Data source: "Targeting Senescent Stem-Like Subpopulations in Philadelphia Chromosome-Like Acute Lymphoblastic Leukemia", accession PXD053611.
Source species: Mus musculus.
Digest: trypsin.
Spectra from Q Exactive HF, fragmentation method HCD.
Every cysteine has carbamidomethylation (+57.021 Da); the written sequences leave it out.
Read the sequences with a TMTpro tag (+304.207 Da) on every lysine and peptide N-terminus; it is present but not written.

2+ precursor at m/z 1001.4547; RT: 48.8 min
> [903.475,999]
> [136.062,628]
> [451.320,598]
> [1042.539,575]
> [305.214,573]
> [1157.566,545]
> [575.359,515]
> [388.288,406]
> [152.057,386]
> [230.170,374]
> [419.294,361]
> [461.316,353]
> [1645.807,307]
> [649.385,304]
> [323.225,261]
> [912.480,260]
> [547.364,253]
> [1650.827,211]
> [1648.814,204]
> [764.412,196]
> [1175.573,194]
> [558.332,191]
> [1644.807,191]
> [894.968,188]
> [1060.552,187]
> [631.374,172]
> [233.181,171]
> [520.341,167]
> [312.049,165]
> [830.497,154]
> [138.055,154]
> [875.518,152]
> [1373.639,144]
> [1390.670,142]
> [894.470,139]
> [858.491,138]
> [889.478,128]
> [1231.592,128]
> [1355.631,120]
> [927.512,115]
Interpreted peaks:
- y1, 451.320
- b1, 461.316
- b2, 575.359
- b4, 858.491
- y2-98, 520.341
- y3-98, 649.385
- y4-98, 764.412
- b2-17, 558.332
- b5-98, 927.512
- b6-98, 1042.539
- b7-98, 1157.566
- a2, 547.364
- a4, 830.497
- whole tag, 305.214
Match: RNPWS(ph)DDES(ph)K, 99%
Error: +2.9 ppm
Cleavages seen: 4 of 9
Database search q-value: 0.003
Taxon: Mus musculus
Observed mass: 2000.895 Da
Residues the ladder does not order: P3-W4, S5-S9